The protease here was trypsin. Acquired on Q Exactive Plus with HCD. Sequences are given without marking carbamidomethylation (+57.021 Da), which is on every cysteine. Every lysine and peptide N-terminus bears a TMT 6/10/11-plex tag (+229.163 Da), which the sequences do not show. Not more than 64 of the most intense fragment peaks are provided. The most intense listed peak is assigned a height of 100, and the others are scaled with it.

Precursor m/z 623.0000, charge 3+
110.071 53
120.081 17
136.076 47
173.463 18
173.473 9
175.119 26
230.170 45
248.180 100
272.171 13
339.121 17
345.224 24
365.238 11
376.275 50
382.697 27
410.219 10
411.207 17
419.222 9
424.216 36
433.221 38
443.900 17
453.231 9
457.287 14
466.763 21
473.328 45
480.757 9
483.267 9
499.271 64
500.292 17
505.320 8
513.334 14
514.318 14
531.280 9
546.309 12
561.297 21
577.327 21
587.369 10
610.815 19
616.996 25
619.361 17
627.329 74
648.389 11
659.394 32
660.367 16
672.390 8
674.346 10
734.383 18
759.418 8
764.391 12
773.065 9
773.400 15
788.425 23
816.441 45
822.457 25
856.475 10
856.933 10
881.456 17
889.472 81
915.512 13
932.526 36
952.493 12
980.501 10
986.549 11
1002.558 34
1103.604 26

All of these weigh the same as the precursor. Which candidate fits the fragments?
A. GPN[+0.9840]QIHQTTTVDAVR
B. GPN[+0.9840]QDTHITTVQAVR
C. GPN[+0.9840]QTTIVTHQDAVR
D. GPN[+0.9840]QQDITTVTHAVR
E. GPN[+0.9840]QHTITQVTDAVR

The answer is GPN[+0.9840]QHTITQVTDAVR, option E. Number of matched b and y ions: 5 for A, 4 for B, 4 for C, 4 for D and 13 for E.

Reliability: 95%
Fragment ions: 889.472 = y8+ | 627.329 = b4+ | 499.271 = b3+ | 110.071 = immonium H | 230.170 = whole tag | 433.221 = b6++ | 424.216 = b6-H2O++ | 1002.558 = y9+ | 382.697 = b5++ | 1103.604 = y10+ | 175.119 = y1+ | 616.996 = parent-H2O+++ | 345.224 = y3+ | 788.425 = y7+ | 561.297 = y5+ | 660.367 = y6+ | 764.391 = b5+ | 480.757 = b7-H2O++ | 531.280 = b8-H2O++